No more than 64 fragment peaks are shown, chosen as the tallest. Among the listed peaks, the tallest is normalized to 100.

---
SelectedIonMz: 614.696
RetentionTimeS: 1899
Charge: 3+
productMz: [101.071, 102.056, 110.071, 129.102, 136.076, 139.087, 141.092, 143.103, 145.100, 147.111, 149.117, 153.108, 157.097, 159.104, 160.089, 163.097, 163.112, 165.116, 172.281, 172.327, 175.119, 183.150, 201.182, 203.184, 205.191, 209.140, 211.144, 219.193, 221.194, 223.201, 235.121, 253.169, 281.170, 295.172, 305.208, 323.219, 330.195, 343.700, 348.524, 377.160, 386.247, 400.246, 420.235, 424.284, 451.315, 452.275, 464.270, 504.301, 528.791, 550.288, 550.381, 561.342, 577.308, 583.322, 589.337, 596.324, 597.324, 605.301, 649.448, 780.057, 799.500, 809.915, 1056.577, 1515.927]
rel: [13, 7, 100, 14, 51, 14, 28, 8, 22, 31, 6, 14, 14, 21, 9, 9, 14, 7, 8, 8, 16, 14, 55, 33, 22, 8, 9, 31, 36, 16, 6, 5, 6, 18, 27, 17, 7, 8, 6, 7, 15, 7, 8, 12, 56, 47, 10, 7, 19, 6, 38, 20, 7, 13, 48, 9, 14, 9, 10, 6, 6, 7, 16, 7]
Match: [iTRAQ8plex]-FHPLQEHVVK[iTRAQ8plex] (0.99)
Formula: C72[13C]14H136N22[15N]2O20; Backbone bonds with an ion: 9 of 9; Observed mass: 1841.066 Da; Residues the ladder does not order: none
Assigned peaks:
451.315,y(1)
550.381,y(2)
649.448,y(3)
452.275,b(1)
589.337,b(2)
295.172,b(2)++
343.700,b(3)++
400.246,b(4)++
464.270,b(5)++
1056.577,b(6)
528.791,b(6)++
597.324,b(7)++
424.284,a(1)
561.342,a(2)
605.301,int(PLQEH)
101.071,imm Q
102.056,imm E
110.071,imm H

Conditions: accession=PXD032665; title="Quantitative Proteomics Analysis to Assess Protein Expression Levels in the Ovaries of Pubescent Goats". Derived from Capra hircus. Sample conditions: strain: Anhui white goat; material: ovary; itraq mix: prepubertal and pubertal ovaries. The proteins had been digested by trypsin. What were the spectra measured on? Q Exactive HF.